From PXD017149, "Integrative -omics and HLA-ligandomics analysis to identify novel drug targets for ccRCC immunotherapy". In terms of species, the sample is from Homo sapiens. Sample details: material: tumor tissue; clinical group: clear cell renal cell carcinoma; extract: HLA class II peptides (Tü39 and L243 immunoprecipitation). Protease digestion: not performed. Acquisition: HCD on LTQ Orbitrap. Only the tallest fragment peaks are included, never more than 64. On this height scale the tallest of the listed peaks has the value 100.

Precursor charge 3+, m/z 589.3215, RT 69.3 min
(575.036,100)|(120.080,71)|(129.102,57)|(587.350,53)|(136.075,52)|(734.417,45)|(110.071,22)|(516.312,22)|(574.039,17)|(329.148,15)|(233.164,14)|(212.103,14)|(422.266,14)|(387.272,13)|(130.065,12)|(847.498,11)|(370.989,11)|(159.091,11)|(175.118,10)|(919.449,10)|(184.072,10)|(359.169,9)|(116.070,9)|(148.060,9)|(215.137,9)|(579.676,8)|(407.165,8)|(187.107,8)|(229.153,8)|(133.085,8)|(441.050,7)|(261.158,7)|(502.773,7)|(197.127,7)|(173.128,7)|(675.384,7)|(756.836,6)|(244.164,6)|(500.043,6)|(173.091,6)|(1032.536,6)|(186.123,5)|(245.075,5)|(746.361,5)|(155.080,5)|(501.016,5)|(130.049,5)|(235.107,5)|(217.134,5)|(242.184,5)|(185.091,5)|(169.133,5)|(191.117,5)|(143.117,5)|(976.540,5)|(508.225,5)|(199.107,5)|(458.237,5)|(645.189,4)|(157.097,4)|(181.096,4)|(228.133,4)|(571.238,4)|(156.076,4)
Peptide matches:
1) KSKTMVDELFAEIVR (confidence 99%)
Modified residues: none
Elemental formula: C78H132N20O24S
Monoisotopic mass: 1764.9444 Da
Precursor mass error: -1.0 ppm
Bond coverage: 8 of 14
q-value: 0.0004
From protein: Ras-related protein Rap-2a (RAP2A, P10114)
Organism: Homo sapiens
Precursor neutral mass: 1764.943 Da
Order not shown by the fragments: K1-V6, I13-V14
Identified fragments:
(575.036,100) n/a|(120.080,71) imm. F|(129.102,57) n/a|(587.350,53) y5|(136.075,52) n/a|(734.417,45) y6|(110.071,22) n/a|(516.312,22) y4|(574.039,17) n/a|(329.148,15) n/a|(233.164,14) n/a|(212.103,14) n/a|(422.266,14) n/a|(387.272,13) y3|(130.065,12) n/a|(847.498,11) y7|(370.989,11) n/a|(159.091,11) n/a|(175.118,10) y1|(919.449,10) b8|(184.072,10) n/a|(359.169,9) n/a|(116.070,9) n/a|(148.060,9) n/a|(215.137,9) n/a|(579.676,8) n/a|(407.165,8) n/a|(187.107,8) n/a|(229.153,8) n/a|(133.085,8) n/a|(441.050,7) n/a|(261.158,7) n/a|(502.773,7) n/a|(197.127,7) n/a|(173.128,7) n/a|(675.384,7) b6|(756.836,6) n/a|(244.164,6) n/a|(500.043,6) n/a|(173.091,6) n/a|(1032.536,6) b9|(186.123,5) n/a|(245.075,5) n/a|(746.361,5) n/a|(155.080,5) n/a|(501.016,5) n/a|(130.049,5) n/a|(235.107,5) n/a|(217.134,5) n/a|(242.184,5) n/a|(185.091,5) n/a|(169.133,5) n/a|(191.117,5) n/a|(143.117,5) n/a|(976.540,5) y8|(508.225,5) n/a|(199.107,5) b2-NH3|(458.237,5) n/a|(645.189,4) n/a|(157.097,4) n/a|(181.096,4) n/a|(228.133,4) n/a|(571.238,4) n/a|(156.076,4) n/a